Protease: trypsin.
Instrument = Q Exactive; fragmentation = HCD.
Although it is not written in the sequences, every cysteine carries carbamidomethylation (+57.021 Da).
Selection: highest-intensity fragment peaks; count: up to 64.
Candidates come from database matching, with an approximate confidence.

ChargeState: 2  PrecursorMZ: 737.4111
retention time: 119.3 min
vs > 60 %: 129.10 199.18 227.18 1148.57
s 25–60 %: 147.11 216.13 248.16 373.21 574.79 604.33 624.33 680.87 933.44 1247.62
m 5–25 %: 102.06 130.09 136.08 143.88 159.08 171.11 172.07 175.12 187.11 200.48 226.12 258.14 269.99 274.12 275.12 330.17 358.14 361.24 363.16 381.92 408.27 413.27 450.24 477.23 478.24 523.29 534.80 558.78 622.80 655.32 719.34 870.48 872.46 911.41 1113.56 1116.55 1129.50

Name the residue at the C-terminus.
Lysine (K)

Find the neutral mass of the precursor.
Using (m/z − 1.00728) × 2, the mass is 1472.808 Da.

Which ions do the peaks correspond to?
129.10 y_1-H2O, 130.09 y_1-NH3, 147.11 y_1, 187.11 internal VS, 199.18 a_2, 216.13 internal SK, 227.18 b_2, 248.16 y_2, 330.17 internal DIT, 361.24 y_3, 413.27 b_4, 574.79 y_10++, 604.33 y_5, 624.33 y_11++, 680.87 y_12++, 870.48 b_8, 933.44 y_8, 1148.57 y_10

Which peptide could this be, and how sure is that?
LLVSKDVDQDITK
Confidence: 99%

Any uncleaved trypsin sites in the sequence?
1 (after K5).

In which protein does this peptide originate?
Importin subunit alpha (TRIADDRAFT_56212, B3RXH6, Trichoplax adhaerens), residues 166 to 178.

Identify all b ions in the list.
b2, b4 and b8.